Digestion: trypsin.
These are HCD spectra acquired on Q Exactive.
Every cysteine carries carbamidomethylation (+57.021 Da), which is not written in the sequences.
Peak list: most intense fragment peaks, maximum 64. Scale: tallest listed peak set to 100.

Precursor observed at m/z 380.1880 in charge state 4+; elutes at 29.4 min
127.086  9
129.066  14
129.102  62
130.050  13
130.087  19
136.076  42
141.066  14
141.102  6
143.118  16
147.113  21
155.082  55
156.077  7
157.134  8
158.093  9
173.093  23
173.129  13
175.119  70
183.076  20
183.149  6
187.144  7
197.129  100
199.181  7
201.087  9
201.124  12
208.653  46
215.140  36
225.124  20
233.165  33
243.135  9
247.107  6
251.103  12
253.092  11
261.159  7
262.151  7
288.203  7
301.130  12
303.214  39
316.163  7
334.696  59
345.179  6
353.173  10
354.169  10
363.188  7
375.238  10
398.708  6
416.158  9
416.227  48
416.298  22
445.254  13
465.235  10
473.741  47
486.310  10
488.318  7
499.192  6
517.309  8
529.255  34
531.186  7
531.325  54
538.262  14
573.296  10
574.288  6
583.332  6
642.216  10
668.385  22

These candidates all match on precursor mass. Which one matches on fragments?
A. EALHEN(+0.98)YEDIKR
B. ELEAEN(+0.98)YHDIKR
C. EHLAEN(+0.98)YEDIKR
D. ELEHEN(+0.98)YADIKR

It's B: ELEAEN(+0.98)YHDIKR. b and y ions matched: 6 for A, 12 for B, 5 for C and 6 for D.

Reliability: 0.99
Matched peaks: Y immonium (136.076), y1-NH3 (158.093), internal-EA-CO (173.093), y1 (175.119), internal-EA-H2O (183.076), internal-EA (201.087), y3(2+) (208.653), a2 (215.140), b2-H2O (225.124), b2 (243.135), internal-HD (253.092), internal-YH (301.130), y2 (303.214), y7(3+) (316.163), y5(2+) (334.696), b3-H2O (354.169), internal-N(+0.98)YH (416.158), y6(2+) (416.227), y3 (416.298), y7(2+) (473.741), y8-H2O(2+) (529.255), internal-N(+0.98)YHD (531.186), y4 (531.325), y8(2+) (538.262), y5 (668.385)